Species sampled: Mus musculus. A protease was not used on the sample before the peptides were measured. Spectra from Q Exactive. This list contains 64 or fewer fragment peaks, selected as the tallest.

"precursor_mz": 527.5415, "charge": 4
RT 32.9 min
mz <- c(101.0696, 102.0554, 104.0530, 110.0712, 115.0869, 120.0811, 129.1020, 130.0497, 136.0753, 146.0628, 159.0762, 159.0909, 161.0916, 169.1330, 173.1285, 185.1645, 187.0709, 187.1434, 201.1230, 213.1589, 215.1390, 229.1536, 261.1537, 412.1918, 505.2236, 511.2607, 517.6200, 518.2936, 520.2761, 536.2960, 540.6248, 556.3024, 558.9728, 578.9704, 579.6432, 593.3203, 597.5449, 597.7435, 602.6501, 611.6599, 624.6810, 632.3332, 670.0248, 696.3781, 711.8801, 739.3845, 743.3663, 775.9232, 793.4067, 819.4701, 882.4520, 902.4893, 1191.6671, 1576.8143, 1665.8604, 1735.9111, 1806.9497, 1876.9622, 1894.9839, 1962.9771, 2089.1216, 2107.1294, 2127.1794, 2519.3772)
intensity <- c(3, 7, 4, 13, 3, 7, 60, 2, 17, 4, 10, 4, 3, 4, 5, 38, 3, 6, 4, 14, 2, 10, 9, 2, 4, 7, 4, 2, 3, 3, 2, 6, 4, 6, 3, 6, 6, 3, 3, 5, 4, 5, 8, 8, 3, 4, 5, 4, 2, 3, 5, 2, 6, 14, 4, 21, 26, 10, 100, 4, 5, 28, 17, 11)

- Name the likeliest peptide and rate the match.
  VLSAADKGNVKAAWGKVGGHAA
Probability: 0.99

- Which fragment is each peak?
  1894.9839: y20
185.1645: a2
2107.1294: p
213.1589: b2
110.0712: Imm-H
1876.9622: y20-H2O
670.0248: y21^3
696.3781: y8
511.2607: y6
632.3332: y20^3
882.4520: y9
1665.8604: y17
775.9232: y16^2
517.6200: y16^3
159.0909: Imm-W
579.6432: y18^3
711.8801: y15^2
161.0916: y2
412.1918: y5